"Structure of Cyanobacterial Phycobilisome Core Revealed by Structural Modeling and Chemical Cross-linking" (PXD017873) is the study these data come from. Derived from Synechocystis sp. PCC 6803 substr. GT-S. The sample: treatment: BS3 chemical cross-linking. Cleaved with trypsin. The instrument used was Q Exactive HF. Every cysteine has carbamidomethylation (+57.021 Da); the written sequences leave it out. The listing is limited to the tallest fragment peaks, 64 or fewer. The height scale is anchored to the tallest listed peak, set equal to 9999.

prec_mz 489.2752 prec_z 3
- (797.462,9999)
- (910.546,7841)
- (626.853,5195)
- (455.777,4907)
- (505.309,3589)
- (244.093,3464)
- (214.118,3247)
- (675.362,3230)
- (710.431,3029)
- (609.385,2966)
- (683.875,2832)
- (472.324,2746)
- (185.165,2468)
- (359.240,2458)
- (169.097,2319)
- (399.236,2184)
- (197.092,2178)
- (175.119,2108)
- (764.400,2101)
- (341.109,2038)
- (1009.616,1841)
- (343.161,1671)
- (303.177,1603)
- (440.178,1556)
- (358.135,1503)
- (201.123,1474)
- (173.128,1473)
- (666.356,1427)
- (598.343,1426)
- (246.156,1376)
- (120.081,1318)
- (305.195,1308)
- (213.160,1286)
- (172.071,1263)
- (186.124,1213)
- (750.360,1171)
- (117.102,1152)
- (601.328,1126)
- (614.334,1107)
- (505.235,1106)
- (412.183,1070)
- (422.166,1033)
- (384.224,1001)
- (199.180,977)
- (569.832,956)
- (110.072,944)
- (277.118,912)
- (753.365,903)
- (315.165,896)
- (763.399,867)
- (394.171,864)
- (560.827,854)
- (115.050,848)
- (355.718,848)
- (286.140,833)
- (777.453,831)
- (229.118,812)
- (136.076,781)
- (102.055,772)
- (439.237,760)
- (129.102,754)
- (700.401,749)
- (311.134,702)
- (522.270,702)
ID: VNGGEVLSTHIIAR
Conf.: confident, 99%
Runners-up: none
Modified residues: none; Mass error: -0.8 ppm; Bond coverage: 13 of 13; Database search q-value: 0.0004; Protein: Carboxysome shell protein CcmK2 (ccmK2, P72761)
Fragment annotation:
175.119	y1+
246.156	y2+
359.240	y3+
472.324	y4+
609.385	y5+
305.195	y5++
710.431	y6+
355.718	y6++
797.462	y7+
399.236	y7++
910.546	y8+
455.777	y8++
1009.616	y9+
505.309	y9++
569.832	y10++
598.343	y11++
626.853	y12++
683.875	y13++
214.118	b2+
560.827	y10-H2O++
675.362	y13-NH3++
197.092	b2-NH3+
311.134	b4-NH3+
440.178	b5-NH3+
186.124	a2+
115.050	internal-GG
172.071	internal-NG
173.128	internal-LS-CO
185.165	internal-VL-CO
201.123	internal-LS
213.160	internal-VL
229.118	internal-EV
244.093	internal-GGE
286.140	internal-GEV
343.161	internal-GGEV
358.135	internal-NGGE
102.055	immonium E
110.072	immonium H